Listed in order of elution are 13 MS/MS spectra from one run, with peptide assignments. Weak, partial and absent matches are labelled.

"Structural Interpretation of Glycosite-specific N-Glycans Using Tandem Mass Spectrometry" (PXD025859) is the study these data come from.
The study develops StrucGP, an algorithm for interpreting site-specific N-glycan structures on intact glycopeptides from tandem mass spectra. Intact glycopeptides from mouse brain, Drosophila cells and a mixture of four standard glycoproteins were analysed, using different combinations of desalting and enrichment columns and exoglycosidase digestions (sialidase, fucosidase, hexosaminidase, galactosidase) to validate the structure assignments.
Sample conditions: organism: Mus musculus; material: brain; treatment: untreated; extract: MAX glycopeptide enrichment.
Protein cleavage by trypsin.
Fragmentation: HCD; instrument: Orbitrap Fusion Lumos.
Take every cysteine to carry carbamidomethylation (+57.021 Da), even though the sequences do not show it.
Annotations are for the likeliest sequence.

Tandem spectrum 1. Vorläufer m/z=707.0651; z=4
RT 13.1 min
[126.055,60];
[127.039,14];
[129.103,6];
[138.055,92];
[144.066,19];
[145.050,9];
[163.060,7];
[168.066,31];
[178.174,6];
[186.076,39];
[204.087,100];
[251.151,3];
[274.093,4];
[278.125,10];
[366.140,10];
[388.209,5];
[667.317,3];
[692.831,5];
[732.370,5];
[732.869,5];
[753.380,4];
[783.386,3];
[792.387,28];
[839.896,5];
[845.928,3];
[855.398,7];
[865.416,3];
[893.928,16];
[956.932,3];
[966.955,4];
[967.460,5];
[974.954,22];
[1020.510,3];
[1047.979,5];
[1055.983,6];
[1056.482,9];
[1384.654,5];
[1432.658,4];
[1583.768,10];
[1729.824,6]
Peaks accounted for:
- 251.151: b2 +LH
- 388.209: b3 +H
- 753.380: b6 +HLD
- 138.055: HexNAc fragment oxonium
- 144.066: HexNAc fragment oxonium
- 168.066: HexNAc-2H2O oxonium
- 186.076: HexNAc-H2O oxonium
- 204.087: HexNAc oxonium
- 366.140: HexHexNAc oxonium
- 792.387: Y1(2+)
- 865.416: Y1+Fuc(2+)
- 893.928: Y2(2+)
- 966.955: Y2+Fuc(2+)
- 974.954: Y3(2+)
- 1055.983: Y4(2+)
- 1583.768: Y1
- 1729.824: Y1+Fuc
- 967.460: Y2+Fuc(2+)+i
- 1056.482: Y4(2+)+i
Leading candidate: LHHHLDHN[Glycan:HexNAc4Hex3Fuc1]TTR
Estimated confidence: high, 90%

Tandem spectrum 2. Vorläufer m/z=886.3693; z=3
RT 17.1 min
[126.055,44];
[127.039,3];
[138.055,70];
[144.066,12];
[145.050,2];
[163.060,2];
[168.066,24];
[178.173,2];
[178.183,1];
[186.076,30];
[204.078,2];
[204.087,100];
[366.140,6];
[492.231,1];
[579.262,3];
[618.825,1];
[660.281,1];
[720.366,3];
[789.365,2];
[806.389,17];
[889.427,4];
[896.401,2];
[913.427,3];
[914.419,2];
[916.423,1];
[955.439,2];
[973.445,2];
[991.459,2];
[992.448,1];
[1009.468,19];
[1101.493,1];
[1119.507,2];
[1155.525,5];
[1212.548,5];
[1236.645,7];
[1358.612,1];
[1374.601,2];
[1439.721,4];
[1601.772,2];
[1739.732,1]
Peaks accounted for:
- 492.231: y4
- 579.262: y5 +S
- 660.281: b6
- 138.055: HexNAc fragment oxonium
- 144.066: HexNAc fragment oxonium
- 168.066: HexNAc-2H2O oxonium
- 186.076: HexNAc-H2O oxonium
- 204.087: HexNAc oxonium
- 366.140: HexHexNAc oxonium
- 806.389: Y0
- 1009.468: Y1
- 1155.525: Y1+Fuc
- 1212.548: Y2
- 1358.612: Y2+Fuc
- 1374.601: Y3
Leading candidate: N[Glycan:HexNAc6Hex3Fuc1]ISSEEK
Estimated confidence: high, 90%

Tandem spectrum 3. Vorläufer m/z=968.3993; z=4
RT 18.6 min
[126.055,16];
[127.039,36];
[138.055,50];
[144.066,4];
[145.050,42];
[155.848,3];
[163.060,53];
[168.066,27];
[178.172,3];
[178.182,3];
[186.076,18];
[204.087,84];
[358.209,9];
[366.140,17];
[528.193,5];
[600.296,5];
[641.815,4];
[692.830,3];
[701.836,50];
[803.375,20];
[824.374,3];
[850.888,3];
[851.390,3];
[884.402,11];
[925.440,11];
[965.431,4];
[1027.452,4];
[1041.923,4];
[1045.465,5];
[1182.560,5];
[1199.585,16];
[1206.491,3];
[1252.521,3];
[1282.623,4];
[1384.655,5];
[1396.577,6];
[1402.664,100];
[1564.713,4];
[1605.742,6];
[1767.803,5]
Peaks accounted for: no ion series assigned
Leading candidate: none found

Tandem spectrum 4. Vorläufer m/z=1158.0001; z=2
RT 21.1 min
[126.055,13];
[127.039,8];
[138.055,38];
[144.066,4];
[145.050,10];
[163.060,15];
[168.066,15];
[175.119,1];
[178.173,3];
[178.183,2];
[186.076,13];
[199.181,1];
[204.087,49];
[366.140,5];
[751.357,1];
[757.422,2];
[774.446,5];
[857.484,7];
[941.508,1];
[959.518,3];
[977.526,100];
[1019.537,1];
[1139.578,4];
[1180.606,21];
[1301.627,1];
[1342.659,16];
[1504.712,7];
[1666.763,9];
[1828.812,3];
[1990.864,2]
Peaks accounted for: no ion series assigned
Leading candidate: no peptide assigned

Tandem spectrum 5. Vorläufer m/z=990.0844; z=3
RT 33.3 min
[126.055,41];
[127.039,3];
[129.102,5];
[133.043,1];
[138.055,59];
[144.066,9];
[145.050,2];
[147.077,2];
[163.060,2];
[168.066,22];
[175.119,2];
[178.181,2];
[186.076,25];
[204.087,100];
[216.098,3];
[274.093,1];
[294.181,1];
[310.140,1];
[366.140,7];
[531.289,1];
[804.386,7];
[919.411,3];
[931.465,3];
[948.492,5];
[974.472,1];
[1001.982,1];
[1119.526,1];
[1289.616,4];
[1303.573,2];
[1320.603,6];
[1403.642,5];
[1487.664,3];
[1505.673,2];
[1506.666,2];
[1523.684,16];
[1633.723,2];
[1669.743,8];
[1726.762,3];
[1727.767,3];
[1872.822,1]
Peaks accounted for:
- 175.119: y1 +R
- 531.289: y5
- 804.386: y8 +SGE
- 919.411: y9 +D
- 1119.526: y11 +SI
- 138.055: HexNAc fragment oxonium
- 144.066: HexNAc fragment oxonium
- 168.066: HexNAc-2H2O oxonium
- 186.076: HexNAc-H2O oxonium
- 204.087: HexNAc oxonium
- 366.140: HexHexNAc oxonium
- 1320.603: Y0
- 1523.684: Y1
- 1669.743: Y1+Fuc
- 1726.762: Y2
- 1872.822: Y2+Fuc
- 1727.767: Y2+i
Leading candidate: NSSIDSGEAEVGR plus an N-glycan near 1648 Da; its composition is open
Estimated confidence: high, 90%

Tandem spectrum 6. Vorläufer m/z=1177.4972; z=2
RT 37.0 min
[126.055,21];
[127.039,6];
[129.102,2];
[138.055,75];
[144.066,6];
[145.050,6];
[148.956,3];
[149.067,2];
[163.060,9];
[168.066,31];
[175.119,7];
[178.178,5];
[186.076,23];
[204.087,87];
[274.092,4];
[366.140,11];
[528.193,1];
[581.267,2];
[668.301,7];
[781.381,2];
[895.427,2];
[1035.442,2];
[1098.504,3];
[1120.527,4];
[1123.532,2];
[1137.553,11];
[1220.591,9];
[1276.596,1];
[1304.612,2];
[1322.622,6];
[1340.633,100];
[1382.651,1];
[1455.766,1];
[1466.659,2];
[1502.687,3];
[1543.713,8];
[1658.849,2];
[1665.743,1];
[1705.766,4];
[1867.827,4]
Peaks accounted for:
- 175.119: y1 +R
- 581.267: y4 +YQD
- 668.301: y5 +S
- 781.381: y6 +I
- 895.427: y7 +N
- 138.055: HexNAc fragment oxonium
- 144.066: HexNAc fragment oxonium
- 168.066: HexNAc-2H2O oxonium
- 186.076: HexNAc-H2O oxonium
- 204.087: HexNAc oxonium
- 366.140: HexHexNAc oxonium
- 528.193: Hex2HexNAc oxonium
- 1137.553: Y0
- 1340.633: Y1
- 1543.713: Y2
- 1705.766: Y3
- 1867.827: Y4
Leading candidate: IENISYQDR carrying about 1216 Da of N-glycan of unsettled composition
Estimated confidence: high, 90%

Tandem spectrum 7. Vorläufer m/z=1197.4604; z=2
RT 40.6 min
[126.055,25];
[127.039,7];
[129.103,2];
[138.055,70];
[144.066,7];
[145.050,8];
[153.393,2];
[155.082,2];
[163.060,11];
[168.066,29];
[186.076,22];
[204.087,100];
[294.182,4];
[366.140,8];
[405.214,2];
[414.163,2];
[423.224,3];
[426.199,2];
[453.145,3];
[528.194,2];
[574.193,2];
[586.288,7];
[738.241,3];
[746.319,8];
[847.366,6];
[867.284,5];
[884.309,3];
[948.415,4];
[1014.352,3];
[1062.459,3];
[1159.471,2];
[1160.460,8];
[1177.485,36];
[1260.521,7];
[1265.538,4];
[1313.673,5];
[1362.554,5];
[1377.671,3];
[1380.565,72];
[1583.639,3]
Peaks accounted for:
- 294.182: y2 +FK
- 423.224: y3 +E
- 586.288: y4 +Y
- 746.319: y5 +C
- 847.366: y6 +T
- 948.415: y7 +T
- 1062.459: y8 +N
- 884.309: b7
- 129.103: y1-H2O
- 405.214: y3-H2O
- 414.163: b4-H2O
- 574.193: b5-H2O
- 738.241: b6-NH3
- 867.284: b7-NH3
- 1014.352: b8-NH3
- 138.055: HexNAc fragment oxonium
- 144.066: HexNAc fragment oxonium
- 168.066: HexNAc-2H2O oxonium
- 186.076: HexNAc-H2O oxonium
- 204.087: HexNAc oxonium
- 366.140: HexHexNAc oxonium
- 528.194: Hex2HexNAc oxonium
- 1177.485: Y0
- 1380.565: Y1
- 1583.639: Y2
- 453.145: internal CYE
Leading candidate: DN[Glycan:HexNAc2Hex5]TTCYEFK
Estimated confidence: high, 90%

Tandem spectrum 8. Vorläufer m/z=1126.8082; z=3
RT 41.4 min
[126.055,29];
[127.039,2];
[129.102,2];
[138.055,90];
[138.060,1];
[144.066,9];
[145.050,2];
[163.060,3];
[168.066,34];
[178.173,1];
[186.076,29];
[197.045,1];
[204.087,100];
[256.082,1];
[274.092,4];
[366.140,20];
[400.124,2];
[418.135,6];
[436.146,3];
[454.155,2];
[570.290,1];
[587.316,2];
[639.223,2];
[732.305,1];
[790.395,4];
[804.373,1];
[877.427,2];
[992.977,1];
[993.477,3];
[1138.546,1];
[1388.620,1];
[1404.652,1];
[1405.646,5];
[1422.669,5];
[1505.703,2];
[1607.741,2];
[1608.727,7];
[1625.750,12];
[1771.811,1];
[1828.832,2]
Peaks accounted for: no ion series assigned
Leading candidate: not identified

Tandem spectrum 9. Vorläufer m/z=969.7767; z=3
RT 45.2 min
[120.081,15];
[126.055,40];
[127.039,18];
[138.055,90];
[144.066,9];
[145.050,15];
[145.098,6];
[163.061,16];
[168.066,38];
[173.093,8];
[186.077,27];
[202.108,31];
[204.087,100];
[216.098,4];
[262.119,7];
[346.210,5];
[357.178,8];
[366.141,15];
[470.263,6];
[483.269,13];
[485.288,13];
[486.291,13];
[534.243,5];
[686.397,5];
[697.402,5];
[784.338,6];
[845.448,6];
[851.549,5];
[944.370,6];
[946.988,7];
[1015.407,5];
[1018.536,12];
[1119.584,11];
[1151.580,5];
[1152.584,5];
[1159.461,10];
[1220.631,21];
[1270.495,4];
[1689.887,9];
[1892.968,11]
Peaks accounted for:
- 346.210: y3 +AQK
- 483.269: y4 +H
- 697.402: y6 +TI
- 1018.536: y9 +GTY
- 1119.584: y10 +T
- 1220.631: y11 +T
- 357.178: b3 +LEN
- 470.263: b4 +I
- 138.055: HexNAc fragment oxonium
- 144.066: HexNAc fragment oxonium
- 168.066: HexNAc-2H2O oxonium
- 186.077: HexNAc-H2O oxonium
- 204.087: HexNAc oxonium
- 366.141: HexHexNAc oxonium
- 845.448: Y0(2+)
- 946.988: Y1(2+)
- 1689.887: Y0
- 1892.968: Y1
Leading candidate: LEN[Glycan:HexNAc2Hex5]ITTGTYTIHAQK isolated at M+1
Estimated confidence: high, 90%

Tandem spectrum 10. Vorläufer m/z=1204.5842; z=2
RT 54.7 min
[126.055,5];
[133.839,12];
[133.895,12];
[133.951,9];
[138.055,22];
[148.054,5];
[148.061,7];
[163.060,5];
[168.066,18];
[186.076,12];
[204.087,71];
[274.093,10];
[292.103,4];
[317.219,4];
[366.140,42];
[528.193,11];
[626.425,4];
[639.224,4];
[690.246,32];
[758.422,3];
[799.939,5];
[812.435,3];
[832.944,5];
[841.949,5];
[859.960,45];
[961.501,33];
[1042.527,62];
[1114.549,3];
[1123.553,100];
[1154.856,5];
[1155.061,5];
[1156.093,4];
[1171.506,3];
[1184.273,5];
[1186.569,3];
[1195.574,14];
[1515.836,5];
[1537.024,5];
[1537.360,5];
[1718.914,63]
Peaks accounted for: no ion series assigned
Leading candidate: no confident match

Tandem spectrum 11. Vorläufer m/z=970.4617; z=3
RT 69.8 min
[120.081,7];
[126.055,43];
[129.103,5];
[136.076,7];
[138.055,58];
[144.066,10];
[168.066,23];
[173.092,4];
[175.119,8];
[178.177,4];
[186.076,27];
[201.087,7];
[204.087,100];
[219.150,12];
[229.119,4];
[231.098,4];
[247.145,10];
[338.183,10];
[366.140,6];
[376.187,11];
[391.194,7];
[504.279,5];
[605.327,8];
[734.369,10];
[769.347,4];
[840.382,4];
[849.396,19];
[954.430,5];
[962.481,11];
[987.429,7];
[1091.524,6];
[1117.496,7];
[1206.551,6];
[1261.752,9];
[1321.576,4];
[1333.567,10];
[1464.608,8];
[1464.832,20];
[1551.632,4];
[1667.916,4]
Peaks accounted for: no ion series assigned
Leading candidate: unassigned

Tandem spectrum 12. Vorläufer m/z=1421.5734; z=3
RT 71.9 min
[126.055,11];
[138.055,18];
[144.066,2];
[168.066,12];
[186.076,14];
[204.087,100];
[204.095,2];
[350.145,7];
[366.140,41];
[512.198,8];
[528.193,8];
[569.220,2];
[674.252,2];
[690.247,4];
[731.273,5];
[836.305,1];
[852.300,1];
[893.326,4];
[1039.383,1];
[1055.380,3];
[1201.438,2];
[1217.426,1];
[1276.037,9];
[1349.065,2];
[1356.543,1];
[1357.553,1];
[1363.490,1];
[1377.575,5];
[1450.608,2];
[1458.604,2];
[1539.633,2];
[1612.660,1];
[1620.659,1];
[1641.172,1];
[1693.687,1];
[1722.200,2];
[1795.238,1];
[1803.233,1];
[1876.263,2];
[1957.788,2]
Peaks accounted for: no ion series assigned
Leading candidate: not identified

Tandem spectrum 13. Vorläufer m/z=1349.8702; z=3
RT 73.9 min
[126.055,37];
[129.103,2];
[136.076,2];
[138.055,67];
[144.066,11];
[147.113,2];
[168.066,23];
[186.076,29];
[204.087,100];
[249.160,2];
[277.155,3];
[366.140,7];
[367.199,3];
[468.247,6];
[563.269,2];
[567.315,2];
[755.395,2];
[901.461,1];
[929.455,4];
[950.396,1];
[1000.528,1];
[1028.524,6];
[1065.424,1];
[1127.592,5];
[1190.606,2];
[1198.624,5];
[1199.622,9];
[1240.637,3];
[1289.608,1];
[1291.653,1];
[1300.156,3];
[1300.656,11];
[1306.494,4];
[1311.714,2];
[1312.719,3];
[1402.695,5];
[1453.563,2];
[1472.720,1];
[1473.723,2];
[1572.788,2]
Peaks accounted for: no ion series assigned
Leading candidate: no confident match